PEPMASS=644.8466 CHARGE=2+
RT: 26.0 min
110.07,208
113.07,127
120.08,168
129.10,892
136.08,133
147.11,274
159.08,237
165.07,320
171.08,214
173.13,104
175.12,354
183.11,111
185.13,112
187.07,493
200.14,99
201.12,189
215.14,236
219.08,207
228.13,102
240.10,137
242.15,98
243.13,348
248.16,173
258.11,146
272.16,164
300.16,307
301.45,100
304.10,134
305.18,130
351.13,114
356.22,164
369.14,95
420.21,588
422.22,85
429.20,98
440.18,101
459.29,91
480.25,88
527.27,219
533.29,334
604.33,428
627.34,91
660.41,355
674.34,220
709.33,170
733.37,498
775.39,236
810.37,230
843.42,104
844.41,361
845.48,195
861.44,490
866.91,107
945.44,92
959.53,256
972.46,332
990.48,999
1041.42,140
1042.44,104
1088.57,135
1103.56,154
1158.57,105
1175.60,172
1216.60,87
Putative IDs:
- ISENGQGTLTIR (0.90)
Chemical formula: C53H93N17O20
Monoisotopic mass: 1287.6783 Da
Mass error: +0.3 ppm
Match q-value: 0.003
From protein: Basement membrane-specific heparan sulfate proteoglycan core protein isoform X1 (hspg2, A0A8M9PWV8)
Taxon: Danio rerio
Neutral mass: 1287.679 Da
Termini: one end was not made by the enzyme
What each peak is: {"a2": 173.13, "y1": 175.12, "b2-H2O": 183.11, "b2": 201.12, "y6": 660.41, "y9": 959.53, "y10": 1088.57, "y11-NH3": 1158.57, "y11": 1175.60}

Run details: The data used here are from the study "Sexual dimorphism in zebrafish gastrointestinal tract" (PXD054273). This sample is of Danio rerio origin. Conditions of this sample: material: gastrointestinal tract. The peptides result from digestion with trypsin. For these measurements the instrument was Q Exactive HF and fragmentation was done by HCD.